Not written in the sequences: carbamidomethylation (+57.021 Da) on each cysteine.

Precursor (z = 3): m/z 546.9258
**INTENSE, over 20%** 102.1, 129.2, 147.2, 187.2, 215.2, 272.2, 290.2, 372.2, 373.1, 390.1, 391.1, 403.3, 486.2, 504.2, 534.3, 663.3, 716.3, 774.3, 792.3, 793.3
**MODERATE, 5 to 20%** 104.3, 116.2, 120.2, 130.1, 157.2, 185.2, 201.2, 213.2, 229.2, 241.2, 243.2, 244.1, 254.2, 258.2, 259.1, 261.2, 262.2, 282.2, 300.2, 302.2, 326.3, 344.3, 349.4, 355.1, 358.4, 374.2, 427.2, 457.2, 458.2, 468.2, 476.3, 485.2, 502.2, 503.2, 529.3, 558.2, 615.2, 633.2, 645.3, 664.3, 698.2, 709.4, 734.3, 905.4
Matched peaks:
y(6): 792.3
y(5): 663.3
y(2): 290.2
b(3)-H2O: 373.1
y(2)-H2O or b(2)-H2O: 272.2
y(3): 403.3
y(4): 534.3
y(1): 147.2
b(4)-H2O: 486.2
a(1): 102.1
b(6)-H2O: 716.3
b(3): 391.1
y(6) isotope: 793.3
b(4): 504.2
y(7): 905.4
b(5): 633.2
b(3)-H2O isotope: 374.2
y(5)-H2O: 645.3
b(6): 734.3
y(5) isotope: 664.3
a(4): 476.3
b(5)-H2O: 615.2
Sequence: ECTLETLEEMLE(+14.02)K 0.80
Measured neutral mass: 1637.756 Da

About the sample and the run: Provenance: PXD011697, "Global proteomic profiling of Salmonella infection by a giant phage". Taxon: Salmonella phage SPN3US. Sample details: material: cells; medium: M9CA medium with glucose. Proteolysis was carried out with trypsin. The peptides were measured on Orbitrap Fusion Lumos. Fragment masses are of low resolution, good to about 0.5 m/z.